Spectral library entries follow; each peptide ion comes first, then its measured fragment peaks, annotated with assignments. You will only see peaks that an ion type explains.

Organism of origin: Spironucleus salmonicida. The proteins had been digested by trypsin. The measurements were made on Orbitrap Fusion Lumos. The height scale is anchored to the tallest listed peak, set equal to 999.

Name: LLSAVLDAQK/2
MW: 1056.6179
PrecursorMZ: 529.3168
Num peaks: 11
129.102 80 y1-H2O+
199.179 427 a2+
201.122 99 int. LS
227.174 113 b2+
346.206 61 y3+
371.226 82 int. LSAV
461.234 83 y4+
574.316 281 y5+
673.383 214 y6+
744.416 109 y7+
831.452 999 y8+
Chance of being right: 0.99

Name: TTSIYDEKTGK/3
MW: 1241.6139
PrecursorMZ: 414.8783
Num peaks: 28
129.102 202 y1-H2O+
130.086 433 y1-NH3+
136.076 232 Imm-Y
173.128 685 int. SI-CO
175.108 295 a2+
185.092 54 b2-H2O+
189.087 49 int. TS
201.123 115 int. SI
203.102 146 b2+
204.134 69 y2+
272.123 48 b3-H2O+
272.658 202 y5-H2O++
279.097 91 int. YD
305.182 200 y3+
408.140 60 int. YDE
420.708 210 y7++
433.276 111 y4+
474.218 24 int. DEKT
477.251 80 y8++
520.767 75 y9++
536.235 60 int. YDEK
544.309 51 y5-H2O+
562.318 258 y5+
659.334 64 y6-H2O+
677.346 394 y6+
822.401 80 y7-H2O+
840.409 999 y7+
953.492 65 y8+
Chance of being right: 0.99

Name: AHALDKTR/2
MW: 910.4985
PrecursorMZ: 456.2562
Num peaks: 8
181.108 105 a2+
209.103 397 b2+
280.140 182 b3+
404.261 231 y3+
420.738 303 y7++
519.288 154 y4+
632.372 240 y5+
703.410 999 y6+
Chance of being right: 0.99